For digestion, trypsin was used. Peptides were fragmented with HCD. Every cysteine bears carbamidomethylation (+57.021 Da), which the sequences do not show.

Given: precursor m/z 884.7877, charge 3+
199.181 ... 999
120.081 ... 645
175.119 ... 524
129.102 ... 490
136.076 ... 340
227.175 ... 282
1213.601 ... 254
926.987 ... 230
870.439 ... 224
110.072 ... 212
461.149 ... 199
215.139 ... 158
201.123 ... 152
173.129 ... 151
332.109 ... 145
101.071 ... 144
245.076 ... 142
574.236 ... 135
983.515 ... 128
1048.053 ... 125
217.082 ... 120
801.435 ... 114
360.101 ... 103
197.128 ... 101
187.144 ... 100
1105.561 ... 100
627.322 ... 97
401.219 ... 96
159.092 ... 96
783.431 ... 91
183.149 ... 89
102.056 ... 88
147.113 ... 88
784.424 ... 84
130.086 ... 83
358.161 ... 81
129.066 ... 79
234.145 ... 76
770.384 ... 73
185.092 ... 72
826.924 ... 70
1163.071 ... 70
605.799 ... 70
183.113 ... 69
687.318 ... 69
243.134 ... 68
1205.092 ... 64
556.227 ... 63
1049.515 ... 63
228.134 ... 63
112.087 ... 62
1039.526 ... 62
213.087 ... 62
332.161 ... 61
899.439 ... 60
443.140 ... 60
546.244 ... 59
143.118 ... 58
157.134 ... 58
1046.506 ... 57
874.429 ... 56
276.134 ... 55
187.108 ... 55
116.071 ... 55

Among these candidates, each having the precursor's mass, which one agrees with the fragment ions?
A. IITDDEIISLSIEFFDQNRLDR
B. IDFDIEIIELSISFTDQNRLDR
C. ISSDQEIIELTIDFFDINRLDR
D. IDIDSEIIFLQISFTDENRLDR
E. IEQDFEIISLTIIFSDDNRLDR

Final answer: A, IITDDEIISLSIEFFDQNRLDR. b and y ions matched to peaks: 15 for A, 3 for B, 2 for C, 1 for D and 2 for E.

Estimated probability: 0.99
Assignments:
* 175.119 = y1
* 801.435 = y6
* 401.219 = y6^2+
* 605.799 = y9^2+
* 770.384 = y12^2+
* 826.924 = y13^2+
* 870.439 = y14^2+
* 926.987 = y15^2+
* 983.515 = y16^2+
* 1048.053 = y17^2+
* 1105.561 = y18^2+
* 1163.071 = y19^2+
* 1213.601 = y20^2+
* 227.175 = b2
* 687.318 = b6
* 783.431 = y6-H2O
* 899.439 = y7-NH3
* 1046.506 = y8-NH3
* 1039.526 = y17-NH3^2+
* 1205.092 = y20-NH3^2+
* 199.181 = a2
* 173.129 = int(IS-CO)
* 183.113 = int(IS-H2O)
* 187.144 = int(IT-CO)
* 197.128 = int(IT-H2O)
* 201.123 = int(IS)
* 215.139 = int(IT)
* 217.082 = int(TD)
* 243.134 = int(EI)
* 245.076 = int(DE)
* 332.109 = int(TDD)
* 358.161 = int(DEI)
* 360.101 = int(DDE)
* 461.149 = int(TDDE)
* 101.071 = imm(Q)
* 102.056 = imm(E)
* 112.087 = imm(R-NH3)
* 120.081 = imm(F)